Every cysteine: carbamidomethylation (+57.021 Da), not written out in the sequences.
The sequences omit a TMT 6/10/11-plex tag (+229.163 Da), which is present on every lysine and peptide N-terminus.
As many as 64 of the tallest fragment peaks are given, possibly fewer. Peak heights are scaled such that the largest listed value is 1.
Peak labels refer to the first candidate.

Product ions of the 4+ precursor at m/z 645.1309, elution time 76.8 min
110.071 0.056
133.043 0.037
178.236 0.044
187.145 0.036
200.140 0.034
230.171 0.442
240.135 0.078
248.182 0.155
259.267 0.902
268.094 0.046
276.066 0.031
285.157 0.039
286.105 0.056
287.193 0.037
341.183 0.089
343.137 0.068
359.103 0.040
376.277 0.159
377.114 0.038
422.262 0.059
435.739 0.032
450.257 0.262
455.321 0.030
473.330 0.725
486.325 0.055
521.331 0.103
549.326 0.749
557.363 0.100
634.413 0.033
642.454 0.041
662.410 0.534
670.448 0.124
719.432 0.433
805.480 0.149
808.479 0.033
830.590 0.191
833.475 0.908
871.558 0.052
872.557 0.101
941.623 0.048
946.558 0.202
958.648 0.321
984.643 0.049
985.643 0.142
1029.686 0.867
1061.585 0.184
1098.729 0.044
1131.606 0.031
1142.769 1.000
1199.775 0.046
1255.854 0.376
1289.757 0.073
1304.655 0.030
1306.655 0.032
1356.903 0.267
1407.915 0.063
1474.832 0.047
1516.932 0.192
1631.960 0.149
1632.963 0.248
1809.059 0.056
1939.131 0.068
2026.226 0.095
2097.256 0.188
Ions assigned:
ion	m/z
y1 +K	376.277
y2 +P	473.330
y3 +K	830.590
y4 +Q	958.648
y5 +A	1029.686
y6 +I	1142.769
y7 +I	1255.854
y8 +T	1356.903
y9 +C	1516.932
y10 +D	1631.960
b1 +G	287.193
b2 +Y	450.257
b3 +V	549.326
b4 +L	662.410
b5 +G	719.432
b6 +N	833.475
b7 +I	946.558
b8 +D	1061.585
y2-H2O	455.321
y4-NH3	941.623
y8-NH3²⁺	670.448
b10-H2O	1304.655
a2	422.262
a3	521.331
a4	634.413
a6	805.480
DC internal	276.066
LGN internal	285.157
DCT-H2O internal	359.103
DCT internal	377.114
QK internal	486.325
AQK internal	557.363
imm. C(cam)	133.043
whole tag	230.171
y10 13C	1632.963
Leading candidate: GYVLGNIDCTIIAQKPK 0.99
Calculated monoisotopic mass: 2576.4969 Da; Precursor error: -0.9 ppm; Explained intensity: 77%; Backbone bonds with an ion: 16 of 16; Source protein: 2-C-methyl-D-erythritol 2,4-cyclodiphosphate synthase (ispF, Q06756); Position in protein: 89-105; Species: Bacillus subtilis; Precursor neutral mass: 2576.494 Da

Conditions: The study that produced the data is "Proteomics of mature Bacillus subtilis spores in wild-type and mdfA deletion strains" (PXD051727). The material is from Bacillus subtilis PY79. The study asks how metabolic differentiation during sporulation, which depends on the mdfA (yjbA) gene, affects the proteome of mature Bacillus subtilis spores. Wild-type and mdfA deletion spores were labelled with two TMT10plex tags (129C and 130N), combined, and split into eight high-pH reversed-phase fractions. Sample conditions: strain: PY79; material: mature spores; extract: high pH reversed-phase peptide fraction; fraction: 7. The peptides result from digestion with trypsin. Acquisition was done on Orbitrap Fusion.